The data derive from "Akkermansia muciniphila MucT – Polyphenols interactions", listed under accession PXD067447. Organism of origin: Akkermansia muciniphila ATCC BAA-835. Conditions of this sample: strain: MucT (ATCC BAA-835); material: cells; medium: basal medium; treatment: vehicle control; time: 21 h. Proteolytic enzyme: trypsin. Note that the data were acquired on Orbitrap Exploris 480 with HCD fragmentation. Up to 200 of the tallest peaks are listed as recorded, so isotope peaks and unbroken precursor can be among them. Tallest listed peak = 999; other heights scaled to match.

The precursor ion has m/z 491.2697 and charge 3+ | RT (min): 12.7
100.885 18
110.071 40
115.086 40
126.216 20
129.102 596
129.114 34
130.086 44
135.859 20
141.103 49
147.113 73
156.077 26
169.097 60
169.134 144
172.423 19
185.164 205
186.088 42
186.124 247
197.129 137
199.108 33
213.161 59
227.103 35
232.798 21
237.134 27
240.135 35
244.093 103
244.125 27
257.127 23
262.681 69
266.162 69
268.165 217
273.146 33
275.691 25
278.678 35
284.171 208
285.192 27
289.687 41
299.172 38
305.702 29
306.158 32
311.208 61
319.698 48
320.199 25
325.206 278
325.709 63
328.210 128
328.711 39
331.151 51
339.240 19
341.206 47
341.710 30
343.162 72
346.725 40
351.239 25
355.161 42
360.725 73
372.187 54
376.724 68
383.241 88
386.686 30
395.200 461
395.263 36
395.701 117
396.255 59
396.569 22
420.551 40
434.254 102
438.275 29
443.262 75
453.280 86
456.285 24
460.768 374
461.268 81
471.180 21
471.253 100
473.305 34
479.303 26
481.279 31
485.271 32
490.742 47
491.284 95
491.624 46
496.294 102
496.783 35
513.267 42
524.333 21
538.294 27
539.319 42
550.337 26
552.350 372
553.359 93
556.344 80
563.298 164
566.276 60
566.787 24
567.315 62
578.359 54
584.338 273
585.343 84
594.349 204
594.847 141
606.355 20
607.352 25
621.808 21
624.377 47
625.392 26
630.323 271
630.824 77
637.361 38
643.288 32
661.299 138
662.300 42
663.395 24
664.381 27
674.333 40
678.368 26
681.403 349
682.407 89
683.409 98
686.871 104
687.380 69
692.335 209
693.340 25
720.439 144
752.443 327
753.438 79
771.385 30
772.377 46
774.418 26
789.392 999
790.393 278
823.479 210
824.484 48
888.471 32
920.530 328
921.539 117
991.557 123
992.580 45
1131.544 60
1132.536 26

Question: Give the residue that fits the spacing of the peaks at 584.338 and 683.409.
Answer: The gap equals 99.071 and corresponds to valine (V), which has a residue mass of 99.068.

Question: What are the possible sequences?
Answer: VLKDQVPEEMRK (0.99)

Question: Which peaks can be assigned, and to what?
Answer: 129.102 -> y1-H2O; 129.114 -> imm(R); 130.086 -> y1-NH3; 147.113 -> y1; 185.164 -> a2; 213.161 -> b2; 273.146 -> y4-H2O^2+; 343.162 -> internal DQV; 372.187 -> internal KDQ; 386.686 -> y6-NH3^2+; 395.200 -> y6^2+; 395.701 -> y6^2+ iso1; 420.551 -> y10^3+; 434.254 -> y3; 438.275 -> b4-H2O; 456.285 -> b4; 471.253 -> internal KDQV; 485.271 -> p-H2O^3+; 556.344 -> a5; 563.298 -> y4; 566.276 -> y9^2+; 567.315 -> b5-NH3; 584.338 -> b5; 585.343 -> b5 iso1; 621.808 -> y10-NH3^2+; 630.323 -> y10^2+; 630.824 -> y10^2+ iso1; 643.288 -> internal PEEMR; 674.333 -> y5-H2O; 683.409 -> b6; 686.871 -> y11^2+; 692.335 -> y5; 693.340 -> y5 iso1; 771.385 -> y6-H2O; 789.392 -> y6; 790.393 -> y6 iso1; 1131.544 -> y9
Another precursor seems to contribute: VGKPVAPAAGQLVHK (3+), giving 284.171 -> y2; 285.192 -> b3; 383.241 -> y3; 552.350 -> b6; 681.403 -> y6; 720.439 -> b8; 752.443 -> y7; 823.479 -> y8; 920.530 -> y9